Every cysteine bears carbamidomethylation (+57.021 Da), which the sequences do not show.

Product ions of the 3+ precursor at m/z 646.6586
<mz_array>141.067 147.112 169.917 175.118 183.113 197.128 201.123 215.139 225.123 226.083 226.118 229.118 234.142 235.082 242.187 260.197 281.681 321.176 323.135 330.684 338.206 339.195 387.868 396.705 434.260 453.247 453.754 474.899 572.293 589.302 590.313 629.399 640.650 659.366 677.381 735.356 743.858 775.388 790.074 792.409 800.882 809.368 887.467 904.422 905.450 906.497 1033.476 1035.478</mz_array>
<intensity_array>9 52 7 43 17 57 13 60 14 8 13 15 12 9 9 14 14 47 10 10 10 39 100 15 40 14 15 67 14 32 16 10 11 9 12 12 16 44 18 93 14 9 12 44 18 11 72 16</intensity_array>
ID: [-17.0265]-QLLNHWEELDDKLSSK
Probability correct: 99%
Calculated monoisotopic mass: 1936.9531 Da
Order not shown by the fragments: Q1-L2
Peak identities: [(147.112, "y1"), (183.113, "internal-LS-18"), (197.128, "a2"), (201.123, "internal-LS"), (225.123, "b2"), (229.118, "internal-LD"), (234.142, "y2"), (242.187, "internal-KL"), (281.681, "y5^2"), (321.176, "y3"), (330.684, "y6-17^2"), (338.206, "b3"), (339.195, "y6^2"), (396.705, "y7^2"), (434.260, "y4"), (453.247, "y8^2"), (589.302, "b5"), (640.650, "p-18^3"), (659.366, "y6-18"), (677.381, "y6"), (735.356, "y12-17^2"), (743.858, "y12^2"), (775.388, "b6"), (792.409, "y7"), (800.882, "y13^2"), (904.422, "b7"), (905.450, "y15-17^2"), (1033.476, "b8")]

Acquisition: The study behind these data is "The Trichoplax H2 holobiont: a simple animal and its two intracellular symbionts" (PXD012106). Origin (species): Trichoplax sp. H2. Conditions of this sample: material: whole animals. The proteins were cleaved with trypsin. The fragmentation method was HCD, and the measurements were made on Q Exactive.